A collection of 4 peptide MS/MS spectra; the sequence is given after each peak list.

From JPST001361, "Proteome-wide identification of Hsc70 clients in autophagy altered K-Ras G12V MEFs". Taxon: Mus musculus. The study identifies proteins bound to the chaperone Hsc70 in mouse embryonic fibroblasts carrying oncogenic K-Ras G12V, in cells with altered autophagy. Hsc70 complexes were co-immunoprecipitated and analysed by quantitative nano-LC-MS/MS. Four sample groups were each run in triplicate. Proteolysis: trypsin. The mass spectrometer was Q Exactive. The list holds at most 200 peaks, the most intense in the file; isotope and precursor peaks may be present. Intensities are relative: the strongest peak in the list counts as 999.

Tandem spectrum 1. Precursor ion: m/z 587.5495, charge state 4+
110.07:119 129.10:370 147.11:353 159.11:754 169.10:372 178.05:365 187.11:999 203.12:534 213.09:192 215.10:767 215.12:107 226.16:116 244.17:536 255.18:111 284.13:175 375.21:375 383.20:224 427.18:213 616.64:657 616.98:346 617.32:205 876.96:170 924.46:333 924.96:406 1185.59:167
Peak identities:
147.11,y(1) +K
244.17,y(2) +P
375.21,y(3) +M
924.46,y(16)(2+)
616.64,y(16)(3+)
215.10,b(2) +VD
129.10,y(1)-18
226.16,y(2)-18
383.20,b(4)-18
187.11,a(2)
213.09,internal-PD
427.18,internal-PDVD
110.07,immonium H
616.98,y(16)(3+)+i
617.32,y(16)(3+)+2i
924.96,y(16)(2+)+i
Best match: VDVSVPDVDVHGPDWNLKMPK
Match confidence: high, 90%

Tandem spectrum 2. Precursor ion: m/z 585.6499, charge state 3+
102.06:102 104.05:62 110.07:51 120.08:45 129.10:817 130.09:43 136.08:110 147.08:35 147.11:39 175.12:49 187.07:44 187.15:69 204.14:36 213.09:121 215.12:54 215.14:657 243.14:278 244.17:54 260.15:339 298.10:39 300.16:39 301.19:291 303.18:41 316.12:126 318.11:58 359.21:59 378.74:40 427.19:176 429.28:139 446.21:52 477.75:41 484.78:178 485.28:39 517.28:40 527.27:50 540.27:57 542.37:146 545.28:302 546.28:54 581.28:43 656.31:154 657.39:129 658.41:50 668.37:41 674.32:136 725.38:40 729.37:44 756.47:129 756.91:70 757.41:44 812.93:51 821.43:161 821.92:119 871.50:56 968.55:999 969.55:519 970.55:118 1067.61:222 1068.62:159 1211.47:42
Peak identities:
147.11,y(1) +K
244.17,y(2) +P
301.19,y(3) +G
429.28,y(4) +K
215.14,y(4)(2+)
542.37,y(5) +I
657.39,y(6) +D
756.47,y(7) +V
378.74,y(7)(2+)
871.50,y(8) +D
968.55,y(9) +P
484.78,y(9)(2+)
1067.61,y(10) +V
756.91,y(14)(2+)
821.43,y(15)(2+) +E
243.14,b(2) +IE
300.16,b(3) +G
129.10,y(1)-18
130.09,y(1)-17
812.93,y(15)-17(2+)
187.07,internal-EG
213.09,internal-PD
260.15,internal-MK
298.10,internal-EGE-18
316.12,internal-EGE
318.11,internal-GEM
359.21,internal-MKV
427.19,internal-PDVD
446.21,internal-GEMK
540.27,internal-PDVDI
102.06,immonium E
104.05,immonium M
485.28,y(9)(2+)+i
757.41,y(14)(2+)+i
821.92,y(15)(2+)+i
969.55,y(9)+i
970.55,y(9)+2i
1068.62,y(10)+i
Best match: IEGEMKVPDVDIKGPK
Match confidence: very high, 99%

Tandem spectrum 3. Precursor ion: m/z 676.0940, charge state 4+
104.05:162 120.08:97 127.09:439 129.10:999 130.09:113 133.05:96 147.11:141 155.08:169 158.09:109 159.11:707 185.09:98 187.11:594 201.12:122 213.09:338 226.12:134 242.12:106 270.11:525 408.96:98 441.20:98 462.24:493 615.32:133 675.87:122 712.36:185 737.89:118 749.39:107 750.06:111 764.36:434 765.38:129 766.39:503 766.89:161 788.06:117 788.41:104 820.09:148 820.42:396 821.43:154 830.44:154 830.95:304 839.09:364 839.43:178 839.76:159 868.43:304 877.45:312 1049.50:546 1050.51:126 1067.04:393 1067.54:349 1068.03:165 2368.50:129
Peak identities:
147.11,y(1) +K
462.24,y(4) +PSM
764.36,y(8)
877.45,y(9) +L
1049.50,y(11) +GD
737.89,y(15)(2+)
766.39,y(16)(2+) +G
830.44,y(17)(2+) +K
1067.04,y(21)(2+)
749.39,y(22)(3+) +L
820.09,y(24)(3+) +PD
615.32,y(24)(4+)
839.09,y(25)(3+) +G
187.11,b(2) +VS
129.10,y(1)-18
130.09,y(1)-17
226.12,b(3)-18
159.11,a(2)
127.09,internal-GP-28
155.08,internal-GP
185.09,internal-PS
201.12,internal-SL
213.09,internal-PD
270.11,internal-GPD
441.20,internal-PDLD
104.05,immonium M
766.89,y(16)(2+)+i
820.42,y(24)(3+)+i
830.95,y(17)(2+)+i
839.43,y(25)(3+)+i
1050.51,y(11)+i
1067.54,y(21)(2+)+i
Best match: VSGPDLDMNLKGPSLKGDLGASSPSMK
Match confidence: high, 90%

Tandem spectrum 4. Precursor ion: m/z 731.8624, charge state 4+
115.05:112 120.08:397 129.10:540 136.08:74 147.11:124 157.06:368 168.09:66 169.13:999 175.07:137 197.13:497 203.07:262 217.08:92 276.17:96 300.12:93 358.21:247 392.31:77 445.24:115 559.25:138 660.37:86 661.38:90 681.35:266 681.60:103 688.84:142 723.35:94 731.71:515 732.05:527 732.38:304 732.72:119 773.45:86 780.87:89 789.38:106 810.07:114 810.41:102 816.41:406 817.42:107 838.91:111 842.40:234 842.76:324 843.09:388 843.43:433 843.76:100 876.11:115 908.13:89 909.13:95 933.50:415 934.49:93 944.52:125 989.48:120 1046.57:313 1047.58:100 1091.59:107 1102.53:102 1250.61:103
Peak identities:
147.11,y(1) +K
358.21,y(3) +PN
445.24,y(4) +S
660.37,y(6) +SK
773.45,y(7) +L
933.50,y(8) +C[+57.0215]
1046.57,y(9) +L
842.76,y(22)(3+)
908.13,y(24)(3+) +PV
681.35,y(24)(4+)
203.07,b(2) +SD
300.12,b(3) +P
129.10,y(1)-18
780.87,b(14)-18(2+)
175.07,a(2)
136.08,immonium Y
681.60,y(24)(4+)+i
843.09,y(22)(3+)+i
934.49,y(8)+i
1047.58,y(9)+i
Best match: SDPVVSYRETVSEESNVLC[+57.0215]LSKSPNK
Match confidence: high, 90%